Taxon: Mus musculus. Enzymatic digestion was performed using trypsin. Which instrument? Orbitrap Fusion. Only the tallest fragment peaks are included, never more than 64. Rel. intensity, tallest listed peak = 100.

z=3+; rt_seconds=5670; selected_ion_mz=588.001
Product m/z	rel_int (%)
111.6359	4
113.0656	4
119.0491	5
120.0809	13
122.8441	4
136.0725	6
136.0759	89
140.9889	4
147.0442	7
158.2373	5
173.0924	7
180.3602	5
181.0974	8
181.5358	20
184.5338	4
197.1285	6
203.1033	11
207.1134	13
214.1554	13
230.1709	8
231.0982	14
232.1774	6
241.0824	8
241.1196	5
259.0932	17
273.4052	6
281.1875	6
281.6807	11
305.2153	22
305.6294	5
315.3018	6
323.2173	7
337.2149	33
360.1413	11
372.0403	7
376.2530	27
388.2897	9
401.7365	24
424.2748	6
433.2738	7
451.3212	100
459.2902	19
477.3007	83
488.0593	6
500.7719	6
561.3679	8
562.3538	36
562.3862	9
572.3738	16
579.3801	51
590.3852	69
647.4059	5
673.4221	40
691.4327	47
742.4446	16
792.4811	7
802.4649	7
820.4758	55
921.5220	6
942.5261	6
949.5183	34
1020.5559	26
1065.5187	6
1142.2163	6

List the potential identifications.
[TMTpro]-ATITEEAYQK[TMTpro]
How sure: firm

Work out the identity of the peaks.
- immonium Y, 136.08
- internal-TE-CO, 203.10
- internal-TE, 231.10
- internal-EE-H2O, 241.08
- internal-EE, 259.09
- y2-NH3 2+, 281.68
- cleaved tag, 305.22
- internal-TEE, 360.14
- b1, 376.25
- y1, 451.32
- b2-H2O, 459.29
- b2, 477.30
- y2-H2O, 561.37
- y2-NH3, 562.35
- a3, 562.39
- b3-H2O, 572.37
- y2, 579.38
- b3, 590.39
- b4-H2O, 673.42
- b4, 691.43
- y3, 742.44
- a5, 792.48
- b5-H2O, 802.46
- b5, 820.48
- a6, 921.52
- y5, 942.53
- b6, 949.52
- b7, 1020.56

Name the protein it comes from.
3',5'-cyclic-AMP phosphodiesterase 4D (Pde4d, Q01063), residues 205 to 214.

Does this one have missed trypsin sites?
The peptide contains none.